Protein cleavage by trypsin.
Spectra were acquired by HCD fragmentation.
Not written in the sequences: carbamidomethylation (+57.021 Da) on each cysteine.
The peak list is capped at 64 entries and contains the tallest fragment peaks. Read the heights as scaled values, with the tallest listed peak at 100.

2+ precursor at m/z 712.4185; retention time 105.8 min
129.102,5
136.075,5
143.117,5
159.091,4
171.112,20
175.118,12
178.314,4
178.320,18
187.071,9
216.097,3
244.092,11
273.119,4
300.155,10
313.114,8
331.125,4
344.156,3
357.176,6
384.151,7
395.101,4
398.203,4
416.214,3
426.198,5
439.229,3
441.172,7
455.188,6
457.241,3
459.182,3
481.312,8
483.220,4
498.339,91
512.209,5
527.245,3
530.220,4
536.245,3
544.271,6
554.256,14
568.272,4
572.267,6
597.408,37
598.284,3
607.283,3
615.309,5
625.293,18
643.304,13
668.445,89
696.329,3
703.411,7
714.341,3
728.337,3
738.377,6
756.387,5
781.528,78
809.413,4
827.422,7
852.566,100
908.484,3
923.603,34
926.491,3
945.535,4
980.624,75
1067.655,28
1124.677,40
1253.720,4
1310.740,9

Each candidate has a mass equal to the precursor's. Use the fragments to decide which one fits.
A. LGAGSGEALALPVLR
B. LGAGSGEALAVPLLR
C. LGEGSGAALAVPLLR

Select C (LGEGSGAALAVPLLR).

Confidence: 0.99
Peak identities:
y1 +R: 175.118
y4 +PLL: 498.339
y5 +V: 597.408
y6 +A: 668.445
y7 +L: 781.528
y8 +A: 852.566
y9 +A: 923.603
y10 +G: 980.624
y11 +S: 1067.655
y12 +G: 1124.677
y13 +E: 1253.720
y14 +G: 1310.740
b2 +LG: 171.112
b3 +E: 300.155
b4 +G: 357.176
b7 +SGA: 572.267
b8 +A: 643.304
b9 +L: 756.387
b10 +A: 827.422
b11 +V: 926.491
y4-NH3: 481.312
b5-H2O: 426.198
b6-H2O: 483.220
b7-H2O: 554.256
b8-H2O: 625.293
b9-H2O: 738.377
b10-H2O: 809.413
b11-H2O: 908.484
a2: 143.117
a7: 544.271
a8: 615.309
precursor-H2O 2+: 703.411
GE internal: 187.071
SGA internal: 216.097
GEG internal: 244.092
GSGA internal: 273.119
GEGS internal: 331.125